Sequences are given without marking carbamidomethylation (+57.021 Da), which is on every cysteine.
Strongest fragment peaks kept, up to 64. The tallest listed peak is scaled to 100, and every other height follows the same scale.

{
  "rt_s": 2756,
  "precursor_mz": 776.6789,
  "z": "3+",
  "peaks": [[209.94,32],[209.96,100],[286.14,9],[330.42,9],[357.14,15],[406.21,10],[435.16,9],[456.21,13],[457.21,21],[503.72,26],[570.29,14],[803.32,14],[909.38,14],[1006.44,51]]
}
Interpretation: YKNPLTCANMEPPCFWDGK (0.60); alternatively anything else (0.40)
Labelled peaks:
y_7	909.38
y_8	1006.44
y_8^2	503.72
b_3	406.21
internal PPCFWD	803.32

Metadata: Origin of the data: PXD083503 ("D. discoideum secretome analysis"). The specimen is from Dictyostelium discoideum. The sample: material: culture supernatant (secretome); treatment: starvation; time: 6 h; medium: phosphate buffer-sorbitol with 100 µM CaCl2. The proteins had been digested by trypsin. The measurements were made on Q Exactive.